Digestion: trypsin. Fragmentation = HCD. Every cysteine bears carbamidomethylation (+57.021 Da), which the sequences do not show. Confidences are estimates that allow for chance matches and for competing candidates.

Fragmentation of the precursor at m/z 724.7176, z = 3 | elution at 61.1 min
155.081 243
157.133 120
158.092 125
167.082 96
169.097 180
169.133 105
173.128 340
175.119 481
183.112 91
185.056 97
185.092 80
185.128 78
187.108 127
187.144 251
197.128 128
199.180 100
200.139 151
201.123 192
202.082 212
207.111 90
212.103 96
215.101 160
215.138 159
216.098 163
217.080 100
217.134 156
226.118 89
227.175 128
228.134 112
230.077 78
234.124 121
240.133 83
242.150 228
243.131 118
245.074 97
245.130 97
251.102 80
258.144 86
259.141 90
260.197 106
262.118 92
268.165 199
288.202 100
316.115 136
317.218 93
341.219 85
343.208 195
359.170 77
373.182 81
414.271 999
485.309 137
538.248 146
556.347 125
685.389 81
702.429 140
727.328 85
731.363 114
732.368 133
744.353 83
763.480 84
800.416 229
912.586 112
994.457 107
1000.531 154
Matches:
1. VDTNSNLLTTITVDEAAPGLK: near certain
PTMs: none
Elemental formula: C93H158N24O35
Intensity explained: 32%
Measured neutral mass: 2171.131 Da
Explained peaks: 187.108 [a2], 215.101 [b2], 226.118 [int(APG)], 240.133 [int(AAP)], 260.197 [y2], 268.165 [int(PGL)], 316.115 [int(DEA)], 317.218 [y3], 341.219 [int(NLL)], 414.271 [y4], 485.309 [y5], 556.347 [y6], 685.389 [y7], 727.328 [b7-NH3], 744.353 [b7], 800.416 [y8], 1000.531 [y10]